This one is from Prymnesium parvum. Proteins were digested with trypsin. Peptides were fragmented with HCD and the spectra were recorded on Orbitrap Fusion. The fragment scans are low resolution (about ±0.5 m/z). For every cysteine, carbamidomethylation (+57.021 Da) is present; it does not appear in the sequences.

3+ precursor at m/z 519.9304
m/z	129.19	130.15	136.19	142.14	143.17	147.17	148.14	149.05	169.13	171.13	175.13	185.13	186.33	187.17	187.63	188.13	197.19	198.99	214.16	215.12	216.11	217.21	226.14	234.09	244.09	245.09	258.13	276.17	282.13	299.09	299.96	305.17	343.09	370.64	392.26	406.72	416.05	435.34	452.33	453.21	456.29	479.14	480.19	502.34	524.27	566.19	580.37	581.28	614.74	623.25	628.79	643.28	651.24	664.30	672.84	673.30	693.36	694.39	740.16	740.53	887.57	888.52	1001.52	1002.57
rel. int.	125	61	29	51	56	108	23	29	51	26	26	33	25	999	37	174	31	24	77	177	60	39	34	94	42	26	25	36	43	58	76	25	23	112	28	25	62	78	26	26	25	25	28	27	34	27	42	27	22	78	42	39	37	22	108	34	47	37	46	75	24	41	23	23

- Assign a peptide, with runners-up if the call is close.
  TIVNENGHLTSSASK
P(correct): 99%

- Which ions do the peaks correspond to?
  - 129.19: y1-18
- 147.17: y1
- 187.17: a2
- 215.12: b2
- 234.09: y2
- 305.17: y3
- 392.26: y4
- 479.14: y5
- 580.37: y6
- 693.36: y7
- 887.57: y9
- 1001.52: y10

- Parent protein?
  Cilia- and flagella-associated protein 126 (AB1Y20_004259, A0AB34J673), residues 43 to 57.